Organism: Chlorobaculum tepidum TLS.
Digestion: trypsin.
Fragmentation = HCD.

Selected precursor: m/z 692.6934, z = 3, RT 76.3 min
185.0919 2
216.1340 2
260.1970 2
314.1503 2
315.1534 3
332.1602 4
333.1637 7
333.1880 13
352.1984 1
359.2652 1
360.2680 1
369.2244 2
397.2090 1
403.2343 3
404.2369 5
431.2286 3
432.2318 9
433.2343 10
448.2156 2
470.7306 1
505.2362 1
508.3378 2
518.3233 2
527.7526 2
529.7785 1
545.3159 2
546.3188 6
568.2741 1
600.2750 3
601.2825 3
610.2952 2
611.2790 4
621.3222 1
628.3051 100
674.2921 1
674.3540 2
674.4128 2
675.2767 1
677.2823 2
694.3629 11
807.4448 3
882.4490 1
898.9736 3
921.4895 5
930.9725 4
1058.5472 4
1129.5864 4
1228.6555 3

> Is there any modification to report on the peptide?
Yes (oxidation on M6).

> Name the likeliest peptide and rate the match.
1) SKPSTM(ox)SLVAHNLPNNPPR (confidence 99%)

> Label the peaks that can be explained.
m/z 694.3629: y_6
m/z 921.4895: y_8
m/z 1129.5864: y_10
m/z 1058.5472: y_9
m/z 930.9725: y_17^2
m/z 1228.6555: y_11
m/z 807.4448: y_7
m/z 898.9736: y_17-CH4SO^2
m/z 369.2244: y_3
m/z 216.1340: b_2
m/z 352.1984: y_3-NH3
m/z 882.4490: y_16^2
m/z 529.7785: y_9^2

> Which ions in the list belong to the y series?
y3, y6, y7, y8, y9, y10, y11, y16 and y17.